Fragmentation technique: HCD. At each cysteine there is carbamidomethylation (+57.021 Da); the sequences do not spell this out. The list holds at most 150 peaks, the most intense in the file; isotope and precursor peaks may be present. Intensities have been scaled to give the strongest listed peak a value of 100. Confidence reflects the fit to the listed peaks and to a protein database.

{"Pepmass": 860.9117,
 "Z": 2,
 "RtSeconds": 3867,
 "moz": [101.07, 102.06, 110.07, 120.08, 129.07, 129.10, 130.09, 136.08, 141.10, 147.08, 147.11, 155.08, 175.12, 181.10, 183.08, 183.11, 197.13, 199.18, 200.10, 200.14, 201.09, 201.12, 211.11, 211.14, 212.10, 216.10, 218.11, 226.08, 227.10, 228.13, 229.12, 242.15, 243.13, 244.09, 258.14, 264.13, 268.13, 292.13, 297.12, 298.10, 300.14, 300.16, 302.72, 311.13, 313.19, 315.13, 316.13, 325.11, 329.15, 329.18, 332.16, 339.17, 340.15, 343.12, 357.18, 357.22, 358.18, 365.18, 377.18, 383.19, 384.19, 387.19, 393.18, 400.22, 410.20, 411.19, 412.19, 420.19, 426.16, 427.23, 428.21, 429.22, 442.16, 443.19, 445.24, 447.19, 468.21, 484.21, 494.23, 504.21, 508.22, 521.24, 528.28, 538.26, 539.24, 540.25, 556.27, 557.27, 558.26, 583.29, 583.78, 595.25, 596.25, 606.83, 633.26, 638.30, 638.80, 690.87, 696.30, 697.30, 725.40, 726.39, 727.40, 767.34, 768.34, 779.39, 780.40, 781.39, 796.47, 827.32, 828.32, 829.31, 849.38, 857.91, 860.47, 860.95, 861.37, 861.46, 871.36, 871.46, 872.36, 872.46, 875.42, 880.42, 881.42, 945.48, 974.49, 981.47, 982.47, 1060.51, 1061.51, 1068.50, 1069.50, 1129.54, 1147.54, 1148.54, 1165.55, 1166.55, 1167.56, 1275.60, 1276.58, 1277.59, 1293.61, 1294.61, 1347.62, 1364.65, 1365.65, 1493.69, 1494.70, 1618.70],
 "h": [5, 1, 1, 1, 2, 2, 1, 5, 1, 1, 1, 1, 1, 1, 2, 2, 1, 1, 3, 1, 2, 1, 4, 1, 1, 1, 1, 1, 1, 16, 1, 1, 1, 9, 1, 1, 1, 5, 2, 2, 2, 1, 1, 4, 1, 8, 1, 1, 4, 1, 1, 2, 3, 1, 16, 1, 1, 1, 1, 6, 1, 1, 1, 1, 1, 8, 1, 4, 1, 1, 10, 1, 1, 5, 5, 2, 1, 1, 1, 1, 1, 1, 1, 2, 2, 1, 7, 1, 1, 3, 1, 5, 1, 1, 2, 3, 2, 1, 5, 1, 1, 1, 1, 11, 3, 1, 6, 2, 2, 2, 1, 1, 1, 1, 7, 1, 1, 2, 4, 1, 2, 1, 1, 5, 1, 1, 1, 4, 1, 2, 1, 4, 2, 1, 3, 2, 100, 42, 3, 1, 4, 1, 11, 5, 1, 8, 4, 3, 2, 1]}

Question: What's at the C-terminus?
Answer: That is serine (S).

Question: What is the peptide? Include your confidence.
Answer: LNEAQPSTIATSMRDS [99%]

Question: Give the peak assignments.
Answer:
imm Q	101.07
imm E	102.06
int(EA-H2O)	183.08
int(AQ)	200.10
a2	200.14
int(EA)	201.09
b2-NH3	211.11
int(NE-CO)	216.10
int(NE-H2O)	226.08
b2	228.13
int(NE)	244.09
int(NEA-H2O)	297.12
int(EAQ-H2O)	311.13
int(NEA)	315.13
int(NEA) 13C	316.13
int(EAQ)	329.15
a3	329.18
b3-H2O	339.17
b3-NH3	340.15
b3	357.18
b3 13C	358.18
y3	377.18
a4	400.22
b4-H2O	410.20
b4-NH3	411.19
b4-NH3 13C	412.19
b4	428.21
b4 13C	429.22
int(NEAQ)	443.19
y4	508.22
a5	528.28
b5-H2O	538.26
b5-NH3	539.24
b5-NH3 13C	540.25
b5	556.27
b5 13C	557.27
y5	595.25
y5 13C	596.25
y12-H2O^2	638.30
y12-H2O^2 13C	638.80
y6	696.30
y6 13C	697.30
y7	767.34
y7 13C	768.34
y8	880.42
y8 13C	881.42
y9	981.47
y9 13C	982.47
y10	1068.50
y10 13C	1069.50
y11-H2O	1147.54
y11-H2O 13C	1148.54
y11	1165.55
y11 13C	1166.55
y11 13C2	1167.56
y12-H2O	1275.60
y12-NH3	1276.58
y12-NH3 13C	1277.59
y12	1293.61
y12 13C	1294.61
y13-NH3	1347.62
y13	1364.65
y13 13C	1365.65
y14	1493.69
y14 13C	1494.70

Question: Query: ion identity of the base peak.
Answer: The peak at m/z 1165.55 belongs to y11, i.e. the last 11 residues (PSTIATSMRDS), charge 1+.

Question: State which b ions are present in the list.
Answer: b2, b3, b4 and b5.

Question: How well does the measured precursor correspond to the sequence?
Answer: By calculation the m/z is 860.9122, which means an error of -0.5 ppm.

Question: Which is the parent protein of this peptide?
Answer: Eukaryotic translation initiation factor 6 (EIF6, P56537), residues 224 to 239.